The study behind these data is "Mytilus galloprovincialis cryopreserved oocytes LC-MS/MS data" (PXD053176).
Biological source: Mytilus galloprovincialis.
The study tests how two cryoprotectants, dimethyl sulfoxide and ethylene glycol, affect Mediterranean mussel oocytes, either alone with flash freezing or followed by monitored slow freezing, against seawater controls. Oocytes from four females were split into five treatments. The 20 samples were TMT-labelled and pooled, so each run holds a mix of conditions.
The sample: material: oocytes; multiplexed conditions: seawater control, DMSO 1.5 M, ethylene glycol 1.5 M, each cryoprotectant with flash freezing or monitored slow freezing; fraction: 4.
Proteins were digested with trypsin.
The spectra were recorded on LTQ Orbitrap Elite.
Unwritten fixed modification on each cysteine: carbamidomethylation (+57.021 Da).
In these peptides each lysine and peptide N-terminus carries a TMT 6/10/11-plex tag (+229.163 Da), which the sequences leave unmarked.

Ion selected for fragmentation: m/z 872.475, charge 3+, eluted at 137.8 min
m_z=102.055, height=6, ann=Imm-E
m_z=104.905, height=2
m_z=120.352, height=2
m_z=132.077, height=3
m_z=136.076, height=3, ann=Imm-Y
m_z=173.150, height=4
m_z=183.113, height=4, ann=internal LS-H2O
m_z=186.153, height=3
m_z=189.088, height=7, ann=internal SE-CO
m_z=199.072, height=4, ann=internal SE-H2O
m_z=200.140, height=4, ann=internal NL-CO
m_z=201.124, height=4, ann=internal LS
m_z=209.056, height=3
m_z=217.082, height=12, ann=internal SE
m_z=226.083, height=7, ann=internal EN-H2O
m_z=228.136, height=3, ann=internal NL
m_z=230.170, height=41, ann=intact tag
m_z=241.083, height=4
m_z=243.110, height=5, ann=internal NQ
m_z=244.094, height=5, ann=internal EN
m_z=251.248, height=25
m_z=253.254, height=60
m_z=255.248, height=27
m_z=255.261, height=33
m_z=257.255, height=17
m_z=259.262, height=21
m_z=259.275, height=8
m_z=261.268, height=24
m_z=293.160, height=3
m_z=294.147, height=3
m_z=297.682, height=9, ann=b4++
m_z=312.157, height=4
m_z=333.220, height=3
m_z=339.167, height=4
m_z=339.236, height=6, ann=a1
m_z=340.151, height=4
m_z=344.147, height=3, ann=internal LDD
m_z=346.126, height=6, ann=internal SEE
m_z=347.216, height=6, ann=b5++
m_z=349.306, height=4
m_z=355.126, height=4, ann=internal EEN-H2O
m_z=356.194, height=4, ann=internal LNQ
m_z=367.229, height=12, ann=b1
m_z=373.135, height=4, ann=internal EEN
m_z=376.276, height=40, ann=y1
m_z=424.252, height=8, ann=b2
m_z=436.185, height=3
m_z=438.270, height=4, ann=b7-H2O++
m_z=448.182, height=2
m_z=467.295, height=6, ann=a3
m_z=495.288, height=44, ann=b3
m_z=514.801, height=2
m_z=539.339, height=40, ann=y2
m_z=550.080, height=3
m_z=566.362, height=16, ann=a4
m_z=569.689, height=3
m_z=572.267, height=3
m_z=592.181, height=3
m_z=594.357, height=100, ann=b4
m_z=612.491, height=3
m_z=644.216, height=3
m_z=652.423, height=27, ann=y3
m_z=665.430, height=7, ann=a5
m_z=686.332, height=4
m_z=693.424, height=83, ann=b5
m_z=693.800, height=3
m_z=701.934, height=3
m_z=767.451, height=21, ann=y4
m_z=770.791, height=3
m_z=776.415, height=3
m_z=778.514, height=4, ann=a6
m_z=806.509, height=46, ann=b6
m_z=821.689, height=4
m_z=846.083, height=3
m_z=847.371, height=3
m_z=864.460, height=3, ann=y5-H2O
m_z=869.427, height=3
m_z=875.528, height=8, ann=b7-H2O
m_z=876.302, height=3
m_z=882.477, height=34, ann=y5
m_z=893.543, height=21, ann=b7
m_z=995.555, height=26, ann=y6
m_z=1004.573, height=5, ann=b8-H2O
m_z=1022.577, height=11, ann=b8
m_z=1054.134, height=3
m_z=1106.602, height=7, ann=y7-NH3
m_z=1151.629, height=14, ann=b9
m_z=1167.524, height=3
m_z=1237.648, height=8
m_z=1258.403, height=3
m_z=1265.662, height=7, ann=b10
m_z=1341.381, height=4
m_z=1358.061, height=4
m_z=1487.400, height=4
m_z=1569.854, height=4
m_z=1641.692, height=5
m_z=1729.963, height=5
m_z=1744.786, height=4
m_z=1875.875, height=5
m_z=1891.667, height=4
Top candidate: HGAVVLSEENLNQLDDLYK - almost certain, 99%
Mods: only the fixed ones | Elemental formula: C110[13C]8H189N27[15N]2O37 | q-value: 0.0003 | Neutral mass: 2614.403 Da